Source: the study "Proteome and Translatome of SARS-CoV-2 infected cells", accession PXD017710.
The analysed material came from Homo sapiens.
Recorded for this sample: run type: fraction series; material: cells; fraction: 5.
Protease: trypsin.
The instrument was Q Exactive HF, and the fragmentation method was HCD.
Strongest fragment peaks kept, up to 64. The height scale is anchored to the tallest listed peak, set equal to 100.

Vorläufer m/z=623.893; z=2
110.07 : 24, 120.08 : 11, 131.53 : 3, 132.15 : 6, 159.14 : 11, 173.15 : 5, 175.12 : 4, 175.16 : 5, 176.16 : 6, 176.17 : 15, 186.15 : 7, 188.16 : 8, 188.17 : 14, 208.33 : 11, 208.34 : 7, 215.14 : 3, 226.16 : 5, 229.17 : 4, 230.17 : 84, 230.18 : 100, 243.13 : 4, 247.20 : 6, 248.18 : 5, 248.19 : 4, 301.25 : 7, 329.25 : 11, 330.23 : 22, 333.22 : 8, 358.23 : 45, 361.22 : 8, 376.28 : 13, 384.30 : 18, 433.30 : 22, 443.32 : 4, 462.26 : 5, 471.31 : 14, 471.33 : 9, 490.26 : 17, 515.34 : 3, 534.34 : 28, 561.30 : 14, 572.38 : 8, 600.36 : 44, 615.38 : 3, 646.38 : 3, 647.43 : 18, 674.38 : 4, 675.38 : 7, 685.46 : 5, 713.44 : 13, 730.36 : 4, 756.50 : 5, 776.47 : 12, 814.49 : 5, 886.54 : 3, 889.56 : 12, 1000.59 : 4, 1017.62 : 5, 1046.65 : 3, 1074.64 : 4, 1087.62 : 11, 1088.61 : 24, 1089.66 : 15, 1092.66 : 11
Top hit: (tmt)-QIELTGK(tmt) (0.80) / (tmt)-QLEITGK(tmt) (0.15)
Neutral mass: 1245.771 Da
Identified fragments (top candidate): 230.17 [intact tag] | 330.23 [a1] | 358.23 [b1] | 376.28 [y1] | 433.30 [y2] | 443.32 [a2] | 471.31 [b2] | 534.34 [y3] | 600.36 [b3] | 615.38 [precursor-NH3(2+)] | 647.43 [y4] | 713.44 [b4] | 776.47 [y5] | 814.49 [b5] | 889.56 [y6]